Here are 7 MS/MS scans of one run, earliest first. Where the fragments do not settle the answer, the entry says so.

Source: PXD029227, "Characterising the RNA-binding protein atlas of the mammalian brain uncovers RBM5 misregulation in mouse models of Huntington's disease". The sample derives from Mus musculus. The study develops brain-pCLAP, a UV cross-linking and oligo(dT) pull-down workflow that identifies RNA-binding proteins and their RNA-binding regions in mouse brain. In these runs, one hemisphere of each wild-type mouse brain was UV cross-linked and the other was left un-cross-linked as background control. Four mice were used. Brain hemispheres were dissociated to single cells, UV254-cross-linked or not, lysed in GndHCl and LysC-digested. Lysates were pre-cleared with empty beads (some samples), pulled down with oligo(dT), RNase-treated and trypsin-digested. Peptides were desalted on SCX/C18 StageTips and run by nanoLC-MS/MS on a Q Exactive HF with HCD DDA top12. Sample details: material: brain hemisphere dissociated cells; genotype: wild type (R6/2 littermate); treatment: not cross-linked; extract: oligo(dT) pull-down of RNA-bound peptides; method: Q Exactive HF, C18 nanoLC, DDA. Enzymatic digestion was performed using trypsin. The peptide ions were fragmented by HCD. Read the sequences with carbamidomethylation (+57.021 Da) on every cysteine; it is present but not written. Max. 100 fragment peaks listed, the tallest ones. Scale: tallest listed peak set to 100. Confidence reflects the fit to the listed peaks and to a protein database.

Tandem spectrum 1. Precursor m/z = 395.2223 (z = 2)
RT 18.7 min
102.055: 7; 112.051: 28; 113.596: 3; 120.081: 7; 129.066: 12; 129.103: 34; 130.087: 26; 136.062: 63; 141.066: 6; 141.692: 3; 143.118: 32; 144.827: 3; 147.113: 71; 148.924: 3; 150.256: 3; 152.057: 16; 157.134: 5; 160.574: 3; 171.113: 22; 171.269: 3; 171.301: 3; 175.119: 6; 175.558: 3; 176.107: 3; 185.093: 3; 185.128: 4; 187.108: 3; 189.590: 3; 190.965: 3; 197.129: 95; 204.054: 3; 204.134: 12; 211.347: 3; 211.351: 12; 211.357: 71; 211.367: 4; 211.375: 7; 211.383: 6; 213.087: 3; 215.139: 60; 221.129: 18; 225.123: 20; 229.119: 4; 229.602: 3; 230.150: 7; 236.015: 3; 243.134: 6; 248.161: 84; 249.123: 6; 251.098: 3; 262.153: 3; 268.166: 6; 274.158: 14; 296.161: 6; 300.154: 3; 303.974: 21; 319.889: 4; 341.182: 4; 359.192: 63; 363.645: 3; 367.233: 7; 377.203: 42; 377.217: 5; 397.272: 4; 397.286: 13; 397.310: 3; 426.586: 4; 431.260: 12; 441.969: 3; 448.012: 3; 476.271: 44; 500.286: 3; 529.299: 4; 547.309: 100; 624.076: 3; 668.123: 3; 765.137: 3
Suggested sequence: ELAVETK
Est. probability: 85%
Formula: C34H60N8O13; Calculated monoisotopic mass: 788.4280 Da; Share of listed intensity explained: 55%; Neutral mass: 788.430 Da
Interpreted peaks: {"102.055": "a_1", "129.103": "y_1-H2O", "130.087": "y_1-NH3", "143.118": "internal AV-CO", "147.113": "y_1", "157.134": "internal LA-CO", "171.113": "internal AV", "185.128": "internal LA", "215.139": "a_2", "225.123": "b_2-H2O", "229.119": "internal VE", "230.150": "y_2-H2O", "243.134": "b_2", "248.161": "y_2", "274.158": "y_5^2", "296.161": "b_3-H2O", "300.154": "internal AVE", "359.192": "y_3-H2O", "377.203": "y_3", "476.271": "y_4", "529.299": "y_5-H2O", "547.309": "y_5"}

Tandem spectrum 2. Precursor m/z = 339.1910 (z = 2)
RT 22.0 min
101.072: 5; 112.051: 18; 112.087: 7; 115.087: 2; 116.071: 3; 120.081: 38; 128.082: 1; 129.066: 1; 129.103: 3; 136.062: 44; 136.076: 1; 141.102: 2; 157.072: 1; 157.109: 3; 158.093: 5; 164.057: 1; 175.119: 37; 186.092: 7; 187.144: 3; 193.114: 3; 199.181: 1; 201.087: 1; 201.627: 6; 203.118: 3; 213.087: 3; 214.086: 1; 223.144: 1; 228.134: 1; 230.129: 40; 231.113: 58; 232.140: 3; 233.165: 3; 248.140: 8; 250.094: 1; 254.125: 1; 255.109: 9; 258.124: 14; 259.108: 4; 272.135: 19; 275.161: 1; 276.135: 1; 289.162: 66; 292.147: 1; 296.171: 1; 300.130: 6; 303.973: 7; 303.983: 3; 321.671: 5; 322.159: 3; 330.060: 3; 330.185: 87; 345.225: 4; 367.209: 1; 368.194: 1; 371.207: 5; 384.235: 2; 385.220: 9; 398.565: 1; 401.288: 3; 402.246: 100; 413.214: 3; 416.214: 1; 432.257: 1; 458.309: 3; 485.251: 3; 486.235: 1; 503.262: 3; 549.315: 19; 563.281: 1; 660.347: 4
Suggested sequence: no peptide assigned
Neutral mass: 676.367 Da

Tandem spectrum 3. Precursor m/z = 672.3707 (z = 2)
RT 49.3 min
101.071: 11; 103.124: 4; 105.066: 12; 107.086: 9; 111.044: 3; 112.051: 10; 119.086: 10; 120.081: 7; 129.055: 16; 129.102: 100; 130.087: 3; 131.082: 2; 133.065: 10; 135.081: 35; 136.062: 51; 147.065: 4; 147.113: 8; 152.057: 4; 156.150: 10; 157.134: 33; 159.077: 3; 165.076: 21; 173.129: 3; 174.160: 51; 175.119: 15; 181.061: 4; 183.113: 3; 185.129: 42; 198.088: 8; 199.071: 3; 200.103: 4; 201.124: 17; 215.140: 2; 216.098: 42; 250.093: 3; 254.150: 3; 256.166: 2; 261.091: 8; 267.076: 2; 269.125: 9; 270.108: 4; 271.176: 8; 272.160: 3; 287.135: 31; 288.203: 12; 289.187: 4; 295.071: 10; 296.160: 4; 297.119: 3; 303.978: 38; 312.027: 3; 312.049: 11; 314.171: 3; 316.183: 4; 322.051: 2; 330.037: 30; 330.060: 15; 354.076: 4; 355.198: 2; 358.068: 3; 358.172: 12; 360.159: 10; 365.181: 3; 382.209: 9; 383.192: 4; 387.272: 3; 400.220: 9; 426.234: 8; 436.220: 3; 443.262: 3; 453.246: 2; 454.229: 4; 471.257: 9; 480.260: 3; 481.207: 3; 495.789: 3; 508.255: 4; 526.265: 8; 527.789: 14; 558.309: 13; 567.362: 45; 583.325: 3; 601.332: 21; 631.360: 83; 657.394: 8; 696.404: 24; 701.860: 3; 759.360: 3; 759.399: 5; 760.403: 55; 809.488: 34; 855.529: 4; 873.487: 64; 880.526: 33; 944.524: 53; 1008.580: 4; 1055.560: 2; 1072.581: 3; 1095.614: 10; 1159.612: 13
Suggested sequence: LASQALEPM(ox)VLR
Est. probability: 99%
Formula: C58H102N16O18S; Calculated monoisotopic mass: 1342.7279 Da; Share of listed intensity explained: 48%; Neutral mass: 1342.727 Da
Interpreted peaks: {"101.071": "immonium Q", "157.134": "a_2", "175.119": "y_1", "185.129": "b_2", "254.150": "b_3-H2O", "269.125": "internal ASQ-H2O", "271.176": "y_2-NH3", "272.160": "b_3", "287.135": "internal ASQ", "288.203": "y_2", "296.160": "internal ALE-H2O", "314.171": "internal ALE", "358.172": "internal ASQA", "382.209": "b_4-H2O", "383.192": "b_4-NH3", "387.272": "y_3", "400.220": "b_4", "443.262": "a_5", "453.246": "b_5-H2O", "454.229": "b_5-NH3", "471.257": "b_5", "527.789": "y_9-H2O^2", "567.362": "y_5-CH4SO", "631.360": "y_5", "696.404": "y_6-CH4SO", "760.403": "y_6", "809.488": "y_7-CH4SO", "873.487": "y_7", "880.526": "y_8-CH4SO", "944.524": "y_8", "1008.580": "y_9-CH4SO", "1055.560": "y_9-NH3", "1072.581": "y_9", "1095.614": "y_10-CH4SO", "1159.612": "y_10"}

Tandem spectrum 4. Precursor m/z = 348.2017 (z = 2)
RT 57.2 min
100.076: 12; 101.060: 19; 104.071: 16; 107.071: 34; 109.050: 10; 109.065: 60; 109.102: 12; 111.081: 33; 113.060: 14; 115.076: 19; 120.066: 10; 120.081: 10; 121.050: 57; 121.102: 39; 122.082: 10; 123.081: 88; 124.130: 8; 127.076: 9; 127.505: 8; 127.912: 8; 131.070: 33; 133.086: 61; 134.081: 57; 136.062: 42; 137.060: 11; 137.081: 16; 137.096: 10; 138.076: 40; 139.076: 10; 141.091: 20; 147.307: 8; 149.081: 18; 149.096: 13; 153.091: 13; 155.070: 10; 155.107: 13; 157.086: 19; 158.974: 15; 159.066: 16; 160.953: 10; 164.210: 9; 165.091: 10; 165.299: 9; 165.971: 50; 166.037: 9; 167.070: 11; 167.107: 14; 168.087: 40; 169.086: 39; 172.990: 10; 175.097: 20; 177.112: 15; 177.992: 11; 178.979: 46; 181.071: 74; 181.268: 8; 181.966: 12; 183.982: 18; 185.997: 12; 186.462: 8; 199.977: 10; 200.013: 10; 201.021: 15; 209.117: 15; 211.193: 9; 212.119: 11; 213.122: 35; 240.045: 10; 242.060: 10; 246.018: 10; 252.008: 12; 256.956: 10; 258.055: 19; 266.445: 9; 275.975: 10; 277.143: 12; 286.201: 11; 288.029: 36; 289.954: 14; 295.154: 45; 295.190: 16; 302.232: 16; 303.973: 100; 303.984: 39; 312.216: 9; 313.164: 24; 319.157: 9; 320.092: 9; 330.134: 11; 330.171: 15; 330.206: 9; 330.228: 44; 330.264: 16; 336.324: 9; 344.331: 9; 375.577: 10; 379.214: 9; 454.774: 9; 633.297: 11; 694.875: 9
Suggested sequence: no reliable match
Neutral mass: 694.389 Da

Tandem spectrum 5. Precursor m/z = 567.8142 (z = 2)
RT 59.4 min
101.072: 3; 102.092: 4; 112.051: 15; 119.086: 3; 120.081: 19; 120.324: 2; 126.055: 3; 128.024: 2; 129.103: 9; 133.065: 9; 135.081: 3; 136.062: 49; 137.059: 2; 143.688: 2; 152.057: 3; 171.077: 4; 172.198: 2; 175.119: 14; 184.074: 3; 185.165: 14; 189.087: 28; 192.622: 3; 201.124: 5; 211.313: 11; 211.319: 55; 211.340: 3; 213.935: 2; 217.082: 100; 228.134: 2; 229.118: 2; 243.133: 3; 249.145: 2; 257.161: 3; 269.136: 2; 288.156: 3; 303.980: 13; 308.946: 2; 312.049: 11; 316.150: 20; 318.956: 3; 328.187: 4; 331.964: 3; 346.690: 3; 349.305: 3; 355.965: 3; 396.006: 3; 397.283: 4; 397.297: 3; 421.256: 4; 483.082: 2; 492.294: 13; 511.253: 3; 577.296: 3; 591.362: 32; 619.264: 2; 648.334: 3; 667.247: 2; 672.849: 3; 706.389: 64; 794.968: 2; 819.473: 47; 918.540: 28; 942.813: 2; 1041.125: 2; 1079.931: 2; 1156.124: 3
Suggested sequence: SEVIDVAFVR
Est. probability: 99%
Formula: C51H83N13O16; Calculated monoisotopic mass: 1133.6081 Da; Share of listed intensity explained: 57%; Neutral mass: 1133.614 Da
Interpreted peaks: {"120.081": "immonium F", "175.119": "y_1", "189.087": "a_2", "201.124": "internal EV-CO", "217.082": "b_2", "229.118": "internal EV", "257.161": "y_2-NH3", "288.156": "a_3", "316.150": "b_3", "328.187": "internal VID", "421.256": "y_3", "492.294": "y_4", "591.362": "y_5", "706.389": "y_6", "819.473": "y_7", "918.540": "y_8"}

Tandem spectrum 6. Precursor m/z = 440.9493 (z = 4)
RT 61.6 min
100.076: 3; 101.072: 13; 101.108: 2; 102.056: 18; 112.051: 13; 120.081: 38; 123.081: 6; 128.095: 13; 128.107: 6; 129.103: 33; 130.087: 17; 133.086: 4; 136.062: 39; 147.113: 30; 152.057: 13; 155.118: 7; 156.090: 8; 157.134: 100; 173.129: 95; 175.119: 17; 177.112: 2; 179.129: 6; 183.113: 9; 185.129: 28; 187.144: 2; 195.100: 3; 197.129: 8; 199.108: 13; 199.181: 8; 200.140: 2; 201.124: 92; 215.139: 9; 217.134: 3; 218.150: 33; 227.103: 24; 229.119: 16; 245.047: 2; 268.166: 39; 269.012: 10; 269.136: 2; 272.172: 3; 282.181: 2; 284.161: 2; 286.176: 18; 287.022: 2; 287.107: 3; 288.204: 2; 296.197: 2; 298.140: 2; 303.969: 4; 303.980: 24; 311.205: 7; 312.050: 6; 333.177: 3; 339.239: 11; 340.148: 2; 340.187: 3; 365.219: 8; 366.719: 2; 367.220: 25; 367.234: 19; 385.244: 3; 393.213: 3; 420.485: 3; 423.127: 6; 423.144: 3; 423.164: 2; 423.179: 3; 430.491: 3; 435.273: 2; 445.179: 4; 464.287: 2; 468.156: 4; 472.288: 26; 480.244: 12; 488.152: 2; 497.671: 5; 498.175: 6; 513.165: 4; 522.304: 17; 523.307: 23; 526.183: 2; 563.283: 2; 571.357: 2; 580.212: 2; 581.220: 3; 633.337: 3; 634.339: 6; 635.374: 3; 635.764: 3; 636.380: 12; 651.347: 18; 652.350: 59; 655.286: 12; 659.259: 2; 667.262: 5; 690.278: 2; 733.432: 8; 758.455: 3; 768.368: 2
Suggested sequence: unknown
Neutral mass: 1759.768 Da

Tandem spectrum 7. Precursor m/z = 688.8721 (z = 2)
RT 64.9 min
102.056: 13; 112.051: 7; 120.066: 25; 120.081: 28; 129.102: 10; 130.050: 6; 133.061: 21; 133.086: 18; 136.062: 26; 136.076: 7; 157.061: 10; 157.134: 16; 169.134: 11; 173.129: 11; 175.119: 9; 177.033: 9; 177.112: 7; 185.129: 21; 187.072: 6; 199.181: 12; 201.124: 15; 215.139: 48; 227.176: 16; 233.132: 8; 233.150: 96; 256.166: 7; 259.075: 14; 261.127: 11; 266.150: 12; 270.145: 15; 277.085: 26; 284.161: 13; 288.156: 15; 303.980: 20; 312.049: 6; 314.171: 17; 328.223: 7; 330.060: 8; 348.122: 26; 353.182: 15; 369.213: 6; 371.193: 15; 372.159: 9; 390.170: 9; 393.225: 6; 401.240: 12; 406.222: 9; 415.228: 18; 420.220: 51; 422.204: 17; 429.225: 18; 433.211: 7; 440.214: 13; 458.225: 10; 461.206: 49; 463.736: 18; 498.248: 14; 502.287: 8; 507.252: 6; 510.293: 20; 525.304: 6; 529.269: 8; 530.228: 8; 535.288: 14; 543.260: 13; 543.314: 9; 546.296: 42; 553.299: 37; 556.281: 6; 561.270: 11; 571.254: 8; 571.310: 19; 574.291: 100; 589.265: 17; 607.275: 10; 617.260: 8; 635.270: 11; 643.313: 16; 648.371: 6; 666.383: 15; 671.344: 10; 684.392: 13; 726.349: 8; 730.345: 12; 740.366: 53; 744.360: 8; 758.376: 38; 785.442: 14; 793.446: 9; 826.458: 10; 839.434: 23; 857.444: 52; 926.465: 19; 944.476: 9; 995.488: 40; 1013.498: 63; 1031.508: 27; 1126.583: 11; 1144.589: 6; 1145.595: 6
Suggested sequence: LAEM(ox)LPSVSSILT
Est. probability: 99%
Formula: C60H105N13O21S; Calculated monoisotopic mass: 1375.7269 Da; Share of listed intensity explained: 61%; Neutral mass: 1375.730 Da
Interpreted peaks: {"102.056": "y_1-H2O", "120.066": "y_1", "157.134": "a_2", "173.129": "internal SI-CO", "185.129": "b_2", "199.181": "internal IL-CO", "201.124": "internal SI", "215.139": "y_2-H2O", "227.176": "internal IL", "233.132": "internal M(ox)L-CO", "233.150": "y_2", "259.075": "internal EM(ox)-H2O", "261.127": "internal M(ox)L", "266.150": "internal PSV-H2O", "270.145": "internal SSI-H2O", "277.085": "internal EM(ox)", "284.161": "internal PSV", "288.156": "internal SSI", "314.171": "b_3", "328.223": "y_3-H2O", "348.122": "internal AEM(ox)", "371.193": "internal PSVS", "372.159": "internal EM(ox)L-H2O", "390.170": "internal EM(ox)L", "401.240": "internal SSIL", "433.211": "a_4", "458.225": "internal PSVSS", "461.206": "b_4", "502.287": "y_5-H2O", "510.293": "b_5-CH4SO", "546.296": "a_5", "556.281": "b_5-H2O", "571.310": "internal PSVSSI", "574.291": "b_5", "671.344": "b_6", "740.366": "b_7-H2O", "758.376": "b_7", "785.442": "y_8-H2O", "793.446": "b_8-CH4SO", "839.434": "b_8-H2O", "857.444": "b_8", "926.465": "b_9-H2O", "944.476": "b_9", "1013.498": "b_10-H2O", "1031.508": "b_10", "1126.583": "b_11-H2O", "1144.589": "b_11", "1145.595": "b_11 M+1"}